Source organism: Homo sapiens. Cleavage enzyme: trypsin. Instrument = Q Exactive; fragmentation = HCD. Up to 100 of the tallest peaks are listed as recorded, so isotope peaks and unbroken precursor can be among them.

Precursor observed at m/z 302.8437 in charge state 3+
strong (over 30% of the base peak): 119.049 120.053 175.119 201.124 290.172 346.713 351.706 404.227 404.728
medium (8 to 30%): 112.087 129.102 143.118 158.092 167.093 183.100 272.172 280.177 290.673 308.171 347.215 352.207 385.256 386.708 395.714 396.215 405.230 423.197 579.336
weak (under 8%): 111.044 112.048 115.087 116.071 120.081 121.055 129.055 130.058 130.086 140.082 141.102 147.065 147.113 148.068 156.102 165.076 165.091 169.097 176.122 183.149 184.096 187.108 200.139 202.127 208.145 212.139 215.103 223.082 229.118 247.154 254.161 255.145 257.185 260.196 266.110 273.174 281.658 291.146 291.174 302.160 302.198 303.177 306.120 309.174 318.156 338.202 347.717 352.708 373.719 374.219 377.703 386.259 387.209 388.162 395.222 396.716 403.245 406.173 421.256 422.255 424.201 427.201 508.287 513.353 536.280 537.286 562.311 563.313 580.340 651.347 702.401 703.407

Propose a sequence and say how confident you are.
- VDLH[+57.0215]LPR (90%)

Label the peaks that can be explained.
ion	m/z
y(1)	175.119
y(2)	272.172
y(3)	385.256
y(4)	579.336
y(4)++	290.172
y(5)++	346.713
y(6)++	404.227
b(2)	215.103
y(1)-NH3	158.092
y(2)-H2O	254.161
y(2)-NH3	255.145
y(4)-NH3	562.311
y(4)-NH3++	281.658
y(5)-NH3++	338.202
y(6)-H2O++	395.222
y(6)-NH3++	395.714
a(2)	187.108
int DL-CO	201.124
int DL	229.118
int LH[+57.0215]-CO	280.177
int LH[+57.0215]	308.171
int LH[+57.0215]L	421.256
int DLH[+57.0215]	423.197
int DLH[+57.0215]L	536.280
immonium R-NH3	112.087
y(1) M+1	176.122
int DL-CO M+1	202.127
y(2) M+1	273.174
y(4)++ M+1	290.673
y(4)++ M+2	291.174
int LH[+57.0215] M+1	309.174
y(5)++ M+1	347.215
y(5)++ M+2	347.717
y(3) M+1	386.259
y(6)-NH3++ M+1	396.215
y(6)-NH3++ M+2	396.716
y(6)++ M+1	404.728
y(6)++ M+2	405.230
int DLH[+57.0215] M+1	424.201
int DLH[+57.0215]L M+1	537.286
y(4)-NH3 M+1	563.313
y(4) M+1	580.340

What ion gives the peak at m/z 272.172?
You are looking at y(2) at m/z 272.172, which corresponds to the last 2 residues (PR), charge 1+.

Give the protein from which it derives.
Serpin B3 (SERPINB3, P29508), residues 280 to 286 (shared; other genes: 1).